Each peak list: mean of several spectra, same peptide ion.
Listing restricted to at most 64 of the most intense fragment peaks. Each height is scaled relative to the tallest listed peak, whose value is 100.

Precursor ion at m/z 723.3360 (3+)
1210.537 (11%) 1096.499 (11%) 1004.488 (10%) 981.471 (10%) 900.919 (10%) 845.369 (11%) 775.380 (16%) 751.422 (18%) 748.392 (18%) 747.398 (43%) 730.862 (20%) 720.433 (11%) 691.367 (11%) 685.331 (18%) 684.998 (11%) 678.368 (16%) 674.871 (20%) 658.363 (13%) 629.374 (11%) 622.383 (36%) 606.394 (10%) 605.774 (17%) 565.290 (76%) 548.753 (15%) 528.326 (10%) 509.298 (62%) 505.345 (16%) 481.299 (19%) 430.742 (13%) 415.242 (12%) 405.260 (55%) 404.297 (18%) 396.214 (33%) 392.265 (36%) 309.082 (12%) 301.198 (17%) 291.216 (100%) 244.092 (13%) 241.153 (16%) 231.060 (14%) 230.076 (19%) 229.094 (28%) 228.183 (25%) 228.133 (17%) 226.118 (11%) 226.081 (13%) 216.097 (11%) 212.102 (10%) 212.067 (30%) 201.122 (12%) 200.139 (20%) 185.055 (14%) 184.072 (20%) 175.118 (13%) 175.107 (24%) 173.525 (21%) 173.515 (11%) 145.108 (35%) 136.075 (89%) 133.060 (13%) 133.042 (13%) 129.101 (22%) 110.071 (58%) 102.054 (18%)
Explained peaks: 291.22 -> y1, 405.26 -> y2, 565.29 -> y3, 678.37 -> y4, 845.37 -> y5, 396.21 -> b2, 509.30 -> b3, 622.38 -> b4, 751.42 -> b5, 981.47 -> b7, 1096.50 -> b8, 548.75 -> b8++, 1210.54 -> b9, 605.77 -> b9++, 747.40 -> y5-H3PO4, 430.74 -> y6-H3PO4++, 481.30 -> a3, 200.14 -> internal NI-CO, 228.13 -> internal NI, 230.08 -> internal DN, 231.06 -> internal DD, 102.05 -> imm. E, 110.07 -> imm. H, 133.04 -> imm. C(cam), 145.11 -> cleaved tag, 748.39 -> y5-H3PO4 isotope
Interpretation: [+144.1021]-HNIIEDDDNIS[+79.9663]LC[+57.0215]NK[+144.1021] (confidence 99%)
Chemical formula: C81[13C]6H143N24[15N]2O34PS
Calculated monoisotopic mass: 2166.9860 Da
Intensity explained: 53%
Order taken from the database: H1-N2

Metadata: The origin of the sample is Plasmodium falciparum. Which fragmentation method? HCD.